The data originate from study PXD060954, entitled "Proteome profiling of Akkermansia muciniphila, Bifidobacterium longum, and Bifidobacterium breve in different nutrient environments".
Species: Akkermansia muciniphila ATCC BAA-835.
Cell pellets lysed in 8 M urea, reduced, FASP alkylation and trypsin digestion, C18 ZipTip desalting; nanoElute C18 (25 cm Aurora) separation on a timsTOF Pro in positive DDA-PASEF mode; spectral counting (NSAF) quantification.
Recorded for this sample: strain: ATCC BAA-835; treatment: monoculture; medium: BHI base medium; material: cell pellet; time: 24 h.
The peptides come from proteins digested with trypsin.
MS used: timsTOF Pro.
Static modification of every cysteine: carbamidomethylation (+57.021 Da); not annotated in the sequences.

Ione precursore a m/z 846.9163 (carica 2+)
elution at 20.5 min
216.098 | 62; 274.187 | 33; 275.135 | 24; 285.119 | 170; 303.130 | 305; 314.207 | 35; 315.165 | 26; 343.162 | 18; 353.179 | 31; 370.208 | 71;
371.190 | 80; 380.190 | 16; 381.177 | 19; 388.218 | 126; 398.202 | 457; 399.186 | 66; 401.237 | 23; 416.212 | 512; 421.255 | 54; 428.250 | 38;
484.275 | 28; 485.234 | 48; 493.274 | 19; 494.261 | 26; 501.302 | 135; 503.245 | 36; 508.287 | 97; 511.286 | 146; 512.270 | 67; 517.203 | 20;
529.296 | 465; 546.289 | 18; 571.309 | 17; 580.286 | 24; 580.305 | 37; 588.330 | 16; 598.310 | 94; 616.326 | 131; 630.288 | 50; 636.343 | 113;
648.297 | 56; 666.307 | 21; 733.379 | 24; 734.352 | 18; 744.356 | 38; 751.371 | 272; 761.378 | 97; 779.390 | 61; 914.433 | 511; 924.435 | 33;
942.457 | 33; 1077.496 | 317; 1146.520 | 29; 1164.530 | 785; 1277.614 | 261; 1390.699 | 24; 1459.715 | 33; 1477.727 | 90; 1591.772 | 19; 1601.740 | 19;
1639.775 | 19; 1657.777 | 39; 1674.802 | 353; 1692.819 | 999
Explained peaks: {"b2": 216.098, "y2": 274.187, "a3": 275.135, "b3-H2O": 285.119, "b3": 303.130, "internal SLI": 314.207, "internal NSL": 315.165, "a4": 388.218, "b4-H2O": 398.202, "b4-NH3": 399.186, "internal SLIS": 401.237, "b4": 416.212, "y3": 421.255, "internal NSLI": 428.250, "a5": 501.302, "y4": 508.287, "b5-H2O": 511.286, "b5-NH3": 512.270, "b5": 529.296, "a6": 588.330, "b6": 616.326, "y5": 636.343, "y6-NH3": 734.352, "y6": 751.371, "b7-H2O": 761.378, "b7": 779.390, "y7": 914.433, "b8-H2O": 924.435, "b8": 942.457, "y8": 1077.496, "y9-H2O": 1146.520, "y9": 1164.530, "y10": 1277.614, "y11": 1390.699, "y12-H2O": 1459.715, "y12": 1477.727, "y13": 1591.772, "precursor": 1692.819}
Best hit: TNSLISYYDQSFVR (prob. 99%)
PTMs: none
Theoretical neutral mass: 1691.8155 Da
Mass error: +1.5 ppm
Share of listed intensity explained: 85%
Bonds covered: 12 of 13
Source protein: Uncharacterized protein (Amuc_1219, B2URF9)
Protein's organism: Akkermansia muciniphila
Measured neutral mass: 1691.818 Da